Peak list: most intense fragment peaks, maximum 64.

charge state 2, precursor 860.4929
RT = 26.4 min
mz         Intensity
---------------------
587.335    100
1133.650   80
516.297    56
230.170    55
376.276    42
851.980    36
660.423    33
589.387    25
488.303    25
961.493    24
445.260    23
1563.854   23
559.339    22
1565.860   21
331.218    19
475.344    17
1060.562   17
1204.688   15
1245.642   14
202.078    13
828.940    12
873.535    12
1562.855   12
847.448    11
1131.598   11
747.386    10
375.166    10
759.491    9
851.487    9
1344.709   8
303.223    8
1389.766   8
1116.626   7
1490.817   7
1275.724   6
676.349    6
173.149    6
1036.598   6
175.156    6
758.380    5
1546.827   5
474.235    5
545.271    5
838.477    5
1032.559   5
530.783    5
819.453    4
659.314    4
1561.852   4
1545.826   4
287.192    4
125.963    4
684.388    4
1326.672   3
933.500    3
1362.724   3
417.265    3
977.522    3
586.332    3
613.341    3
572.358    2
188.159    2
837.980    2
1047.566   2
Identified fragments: 376.276 y1 +K(tmt), 475.344 y2 +V, 589.387 y3 +N, 660.423 y4 +A, 759.491 y5 +V, 873.535 y6 +N, 1036.598 y7 +Y, 1133.650 y8 +P, 1204.688 y9 +A, 1275.724 y10 +A, 1389.766 y11 +N, 331.218 b1 +(tmt)-T, 445.260 b2 +N, 516.297 b3 +A, 587.335 b4 +A, 684.388 b5 +P, 847.448 b6 +Y, 961.493 b7 +N, 1060.562 b8 +V, 1131.598 b9 +A, 1245.642 b10 +N, 1344.709 b11 +V, 572.358 y3-NH3, 1116.626 y8-NH3, 303.223 a1, 417.265 a2, 488.303 a3, 559.339 a4, 819.453 a6, 933.500 a7, 851.487 prec-H2O++, 851.980 prec-NH3++, 375.166 int(PYN), 474.235 int(PYNV), 545.271 int(PYNVA), 659.314 int(PYNVAN), 230.170 intact tag
Proposed peptide: (tmt)-TNAAPYNVANVK(tmt)
Certainty: 99%
Modified residues: a TMT 6/10/11-plex tag on the N-terminus and a TMT 6/10/11-plex tag on K12; Chemical formula: C71[13C]8H128N18[15N]2O22; Calculated mass: 1718.9721 Da; Backbone bonds with an ion: 11 of 11; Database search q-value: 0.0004; Cleavage: one end was not made by the enzyme

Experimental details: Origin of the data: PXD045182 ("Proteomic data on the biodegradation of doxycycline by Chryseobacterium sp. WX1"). Sampled organism(s): Chryseobacterium sp. P567. Experimental condition: strain: WX1; material: cells; time: 24 h; medium: doxycycline degradation medium. For digestion, trypsin was used. Fragment spectra were generated by HCD and measured on Orbitrap Exploris 480.